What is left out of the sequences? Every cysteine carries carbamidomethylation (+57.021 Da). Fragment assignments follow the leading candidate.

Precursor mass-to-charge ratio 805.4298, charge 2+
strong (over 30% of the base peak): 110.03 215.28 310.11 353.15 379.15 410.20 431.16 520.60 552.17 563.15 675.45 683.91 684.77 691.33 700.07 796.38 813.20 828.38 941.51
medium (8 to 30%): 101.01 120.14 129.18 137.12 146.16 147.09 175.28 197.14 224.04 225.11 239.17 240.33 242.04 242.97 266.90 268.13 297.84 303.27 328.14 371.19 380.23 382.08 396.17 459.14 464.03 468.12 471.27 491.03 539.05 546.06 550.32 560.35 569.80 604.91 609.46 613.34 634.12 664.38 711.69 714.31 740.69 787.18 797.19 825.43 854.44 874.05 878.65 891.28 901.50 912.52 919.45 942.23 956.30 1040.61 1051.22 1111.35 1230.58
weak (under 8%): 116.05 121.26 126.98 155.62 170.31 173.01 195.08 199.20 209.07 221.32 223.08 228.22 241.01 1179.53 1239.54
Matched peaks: 147.09 y1 +K, 303.27 y2 +R, 431.16 y3 +Q, 560.35 y4 +E, 691.33 y5 +M, 828.38 y6 +H, 941.51 y7 +L, 1040.61 y8 +V, 1239.54 y10 +QA, 371.19 b3 +ELQ, 919.45 b8, 1179.53 b10 +ME, 225.11 b2-H2O, 353.15 b3-H2O, 552.17 b5-H2O, 901.50 b8-H2O, 471.27 a4 or y7++, 796.38 precursor-H2O++, 110.03 immonium H
First choice: ELQQAVLHMEQRK (confidence 0.99)
Formula: C68H116N22O21S
Calculated monoisotopic mass: 1608.8406 Da
Mass error: +2.8 ppm
Backbone bonds with an ion: 9 of 12
Measured neutral mass: 1608.845 Da

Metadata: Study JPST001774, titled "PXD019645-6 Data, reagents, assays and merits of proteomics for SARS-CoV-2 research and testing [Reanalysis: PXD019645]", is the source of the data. Enzyme used for proteolysis: trypsin. Instrument for these spectra: Orbitrap Fusion Lumos. The fragment scans are low resolution (about ±0.5 m/z).